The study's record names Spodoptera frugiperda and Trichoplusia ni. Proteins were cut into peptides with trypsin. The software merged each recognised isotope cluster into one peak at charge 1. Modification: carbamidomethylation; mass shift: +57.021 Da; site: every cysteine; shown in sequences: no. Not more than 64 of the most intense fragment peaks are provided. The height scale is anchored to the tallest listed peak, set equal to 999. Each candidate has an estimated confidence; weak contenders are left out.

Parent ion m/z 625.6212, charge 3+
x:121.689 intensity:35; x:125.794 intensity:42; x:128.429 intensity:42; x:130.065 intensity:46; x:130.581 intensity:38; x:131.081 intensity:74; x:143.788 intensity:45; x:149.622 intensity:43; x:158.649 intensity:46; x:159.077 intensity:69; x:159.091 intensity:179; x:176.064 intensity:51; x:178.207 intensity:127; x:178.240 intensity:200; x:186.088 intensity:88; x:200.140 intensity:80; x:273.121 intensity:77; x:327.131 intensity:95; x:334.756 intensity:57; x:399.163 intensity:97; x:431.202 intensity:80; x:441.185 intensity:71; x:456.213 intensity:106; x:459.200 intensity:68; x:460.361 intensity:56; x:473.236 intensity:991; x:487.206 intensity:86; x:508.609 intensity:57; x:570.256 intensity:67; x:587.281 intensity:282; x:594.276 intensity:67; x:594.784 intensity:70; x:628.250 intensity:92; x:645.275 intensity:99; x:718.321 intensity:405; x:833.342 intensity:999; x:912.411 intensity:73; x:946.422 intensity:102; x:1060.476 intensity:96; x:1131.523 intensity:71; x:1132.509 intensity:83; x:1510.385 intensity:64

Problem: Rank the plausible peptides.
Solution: SANWWVANIDMNPNDK, probability 99%

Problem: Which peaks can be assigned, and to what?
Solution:
y4 473.236
y5 587.281
y6 718.321
y7 833.342
y8 946.422
y9 1060.476
y10 1131.523
b2 159.077
b3 273.121
b4 459.200
b5 645.275
y4-NH3 456.213
y5-NH3 570.256
b4-H2O 441.185
b5-NH3 628.250
b8-NH3 912.411
a2 131.081
a4 431.202
internal AN 186.088
internal PND 327.131
W immonium 159.091

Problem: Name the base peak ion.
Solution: m/z 833.342: y7, the last 7 residues (DMNPNDK), charge 1+.

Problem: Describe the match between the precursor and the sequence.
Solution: Calculated m/z 625.6212 implies an error of 0.0 ppm.